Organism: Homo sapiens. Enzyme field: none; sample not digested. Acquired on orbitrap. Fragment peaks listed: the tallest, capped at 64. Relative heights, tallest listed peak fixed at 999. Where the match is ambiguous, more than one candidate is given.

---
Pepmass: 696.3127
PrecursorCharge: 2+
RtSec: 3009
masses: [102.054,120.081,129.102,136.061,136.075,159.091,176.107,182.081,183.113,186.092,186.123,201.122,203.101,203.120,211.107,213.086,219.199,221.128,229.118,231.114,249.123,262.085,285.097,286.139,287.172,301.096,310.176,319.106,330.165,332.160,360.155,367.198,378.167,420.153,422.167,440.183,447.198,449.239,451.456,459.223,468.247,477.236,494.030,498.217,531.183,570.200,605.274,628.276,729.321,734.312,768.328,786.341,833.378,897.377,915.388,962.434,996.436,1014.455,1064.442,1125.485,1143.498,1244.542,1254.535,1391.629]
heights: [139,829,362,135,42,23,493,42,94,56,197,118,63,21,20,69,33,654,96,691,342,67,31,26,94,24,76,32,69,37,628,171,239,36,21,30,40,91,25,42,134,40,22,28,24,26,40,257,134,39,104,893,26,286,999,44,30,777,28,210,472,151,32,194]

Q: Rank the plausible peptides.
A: FTEVEGTCTGKYG (99%)

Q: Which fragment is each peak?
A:
* 915.388 = y9
* 786.341 = y8
* 120.081 = imm(F)
* 1014.455 = y10
* 231.114 = b2-H2O
* 221.128 = a2
* 360.155 = b3-H2O
* 1143.498 = y11
* 249.123 = b2
* 897.377 = y9-H2O
* 628.276 = y6
* 378.167 = b3
* 1125.485 = y11-H2O
* 186.123 = int(GK)
* 367.198 = y3
* 1244.542 = y12
* 102.054 = imm(E)
* 729.321 = y7
* 201.122 = int(EV-CO)
* 768.328 = y8-H2O
* 229.118 = int(EV)
* 287.172 = int(TGK)
* 449.239 = a4
* 330.165 = int(TEV)
* 262.085 = int(GTC)
* 459.223 = b4-H2O
* 136.075 = imm(Y)
* 477.236 = b4
* 996.436 = y10-H2O
* 286.139 = int(VEG)
* 211.107 = int(EV-H2O)

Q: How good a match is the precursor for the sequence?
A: Theoretical m/z 696.3110; mass error +2.4 ppm.

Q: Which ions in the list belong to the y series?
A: y3, y6, y7, y8, y9, y10, y11 and y12.

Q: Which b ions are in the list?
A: b2, b3 and b4.

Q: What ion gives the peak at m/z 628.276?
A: m/z 628.276 = y6; the last 6 residues (CTGKYG), charge 1+.